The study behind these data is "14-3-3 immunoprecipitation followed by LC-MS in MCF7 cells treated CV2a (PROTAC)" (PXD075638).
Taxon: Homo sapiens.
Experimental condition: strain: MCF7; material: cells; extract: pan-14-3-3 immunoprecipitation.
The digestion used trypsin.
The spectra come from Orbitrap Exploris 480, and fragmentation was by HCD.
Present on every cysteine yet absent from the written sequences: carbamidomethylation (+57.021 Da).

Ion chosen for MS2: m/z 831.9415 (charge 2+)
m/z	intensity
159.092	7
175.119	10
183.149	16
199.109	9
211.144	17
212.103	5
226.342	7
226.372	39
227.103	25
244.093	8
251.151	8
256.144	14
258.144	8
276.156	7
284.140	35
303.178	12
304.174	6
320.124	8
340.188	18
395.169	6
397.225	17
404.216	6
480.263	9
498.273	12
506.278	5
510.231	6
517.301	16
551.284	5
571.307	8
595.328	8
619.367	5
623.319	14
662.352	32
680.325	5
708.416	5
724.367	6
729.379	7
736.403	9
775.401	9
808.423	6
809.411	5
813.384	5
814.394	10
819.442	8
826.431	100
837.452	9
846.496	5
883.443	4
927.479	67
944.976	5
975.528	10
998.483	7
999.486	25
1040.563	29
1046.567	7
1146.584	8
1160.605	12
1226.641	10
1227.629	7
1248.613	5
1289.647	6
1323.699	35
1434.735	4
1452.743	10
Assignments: 276.156 (y2) | 404.216 (y3) | 517.301 (y4) | 729.379 (y6) | 826.431 (y7) | 927.479 (y8) | 1040.563 (y9) | 1226.641 (y10) | 1323.699 (y11) | 662.352 (y11(2+)) | 1452.743 (y12) | 775.401 (y13(2+)) | 211.144 (b2) | 340.188 (b3) | 623.319 (b5) | 736.403 (b6) | 837.452 (b7) | 1146.584 (b10) | 258.144 (y2-18) | 808.423 (y7-18) | 809.411 (y7-17) | 1434.735 (y12-18) | 819.442 (b7-18) | 183.149 (a2) | 595.328 (a5) | 199.109 (int(TP)) | 227.103 (int(PE)) | 256.144 (int(PW-28)) | 284.140 (int(PW)) | 397.225 (int(PWI)) | 498.273 (int(PWIT)) | 551.284 (int(PPDLQ)) | 680.325 (int(PPDLQE)) | 724.367 (int(PEPWIT)) | 159.092 (immonium W)
Rank 1: IPEPWITPPDLQEK (almost certain, 99%)
Molecular formula: C78H119N17O23
Monoisotopic mass: 1661.8665 Da
Backbone bonds with an ion: 11 of 13
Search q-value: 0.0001
From protein: Zinc finger protein RFP (TRIM27, P14373)
Residues: 263-276
Order not shown by the fragments: P9-D10, E13-K14